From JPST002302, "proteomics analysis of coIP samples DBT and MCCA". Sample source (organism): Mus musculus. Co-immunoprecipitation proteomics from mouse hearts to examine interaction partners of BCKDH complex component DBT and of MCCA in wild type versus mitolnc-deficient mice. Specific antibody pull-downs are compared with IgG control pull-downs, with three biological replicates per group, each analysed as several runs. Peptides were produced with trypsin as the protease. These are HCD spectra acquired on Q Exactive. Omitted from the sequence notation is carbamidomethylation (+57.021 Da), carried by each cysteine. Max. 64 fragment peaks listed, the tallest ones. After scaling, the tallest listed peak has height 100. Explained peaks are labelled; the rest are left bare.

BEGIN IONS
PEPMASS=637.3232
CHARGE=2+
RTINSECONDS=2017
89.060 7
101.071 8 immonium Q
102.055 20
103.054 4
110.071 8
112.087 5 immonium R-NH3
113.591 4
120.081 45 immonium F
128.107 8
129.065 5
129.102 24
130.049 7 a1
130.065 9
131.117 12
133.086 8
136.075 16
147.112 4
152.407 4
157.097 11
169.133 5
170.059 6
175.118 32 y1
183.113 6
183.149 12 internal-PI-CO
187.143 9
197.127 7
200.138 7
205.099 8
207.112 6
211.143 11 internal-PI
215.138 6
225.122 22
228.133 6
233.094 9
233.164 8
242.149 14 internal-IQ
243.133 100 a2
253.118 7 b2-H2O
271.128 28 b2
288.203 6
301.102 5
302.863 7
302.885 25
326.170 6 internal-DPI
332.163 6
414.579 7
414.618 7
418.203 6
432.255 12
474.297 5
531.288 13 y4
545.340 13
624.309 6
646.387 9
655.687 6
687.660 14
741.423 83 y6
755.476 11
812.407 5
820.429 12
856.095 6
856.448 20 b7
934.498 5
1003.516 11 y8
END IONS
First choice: (ac)-DLFDPIIQDR, medium, 80%; another sequence or form, very low, 20%
Neutral mass: 1272.632 Da